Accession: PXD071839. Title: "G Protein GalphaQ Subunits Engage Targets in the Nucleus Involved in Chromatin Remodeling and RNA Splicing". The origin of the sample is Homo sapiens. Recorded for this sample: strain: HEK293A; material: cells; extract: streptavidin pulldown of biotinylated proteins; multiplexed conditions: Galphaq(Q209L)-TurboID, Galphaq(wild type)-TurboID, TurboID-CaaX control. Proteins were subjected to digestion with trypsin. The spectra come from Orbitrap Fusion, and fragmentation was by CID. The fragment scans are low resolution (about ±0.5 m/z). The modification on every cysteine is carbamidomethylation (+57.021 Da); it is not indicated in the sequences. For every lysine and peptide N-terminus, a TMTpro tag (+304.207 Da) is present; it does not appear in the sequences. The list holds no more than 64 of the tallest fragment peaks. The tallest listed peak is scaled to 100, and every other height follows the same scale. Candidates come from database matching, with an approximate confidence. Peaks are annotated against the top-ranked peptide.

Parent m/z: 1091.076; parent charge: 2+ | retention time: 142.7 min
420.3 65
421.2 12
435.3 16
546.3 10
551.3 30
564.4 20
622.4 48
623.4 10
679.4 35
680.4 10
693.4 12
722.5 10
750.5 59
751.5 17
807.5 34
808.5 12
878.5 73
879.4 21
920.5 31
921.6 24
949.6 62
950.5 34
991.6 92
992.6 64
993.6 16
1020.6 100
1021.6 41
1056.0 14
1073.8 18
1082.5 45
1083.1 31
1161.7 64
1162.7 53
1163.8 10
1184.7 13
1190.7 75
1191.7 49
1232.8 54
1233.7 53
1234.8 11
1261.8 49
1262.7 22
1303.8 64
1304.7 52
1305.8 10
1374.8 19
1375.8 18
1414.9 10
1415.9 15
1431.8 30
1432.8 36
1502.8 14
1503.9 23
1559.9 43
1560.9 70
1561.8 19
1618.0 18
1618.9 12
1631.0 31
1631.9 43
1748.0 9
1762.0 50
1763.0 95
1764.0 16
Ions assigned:
y3 +FLR 435.3
y4 +E 564.4
y5 +E 693.4
y6 +N 807.5
y7 +L 920.5
y8 +A 991.6
y10 +AV 1161.7
y11 +A 1232.8
y12 +A 1303.8
y13 +Q 1431.8
y14 +A 1502.8
y15 +G 1559.9
y16 +A 1631.0
y17 +M 1762.0
b1 +D 420.3
b2 +M 551.3
b3 +A 622.4
b4 +G 679.4
b5 +A 750.5
b6 +Q 878.5
b7 +A 949.6
b8 +A 1020.6
b10 +AV 1190.7
b11 +A 1261.8
b12 +L 1374.8
b14 +NE 1618.0
y13-NH3 1414.9
a5 722.5
p-H2O 2+ 1082.5
b1 M+1 421.2
b3 M+1 623.4
b4 M+1 680.4
b5 M+1 751.5
y6 M+1 808.5
b6 M+1 879.4
b7 M+1 950.5
y8 M+1 992.6
b8 M+1 1021.6
y10 M+1 1162.7
b10 M+1 1191.7
y11 M+1 1233.7
b11 M+1 1262.7
y12 M+1 1304.7
b12 M+1 1375.8
b14 M+1 1618.9
Rank 1: DMAGAQAAAVALNEEFLR
Confidence: near certain, 99%
Mods: only the fixed ones; Molecular formula: C88[13C]7H154N24[15N]2O30S; Theoretical neutral mass: 2180.1220 Da; Share of listed intensity explained: 78%; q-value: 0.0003; Protein: Desmoglein-2 (DSG2, Q14126); Residues the ladder does not order: A9-V10, F16-R18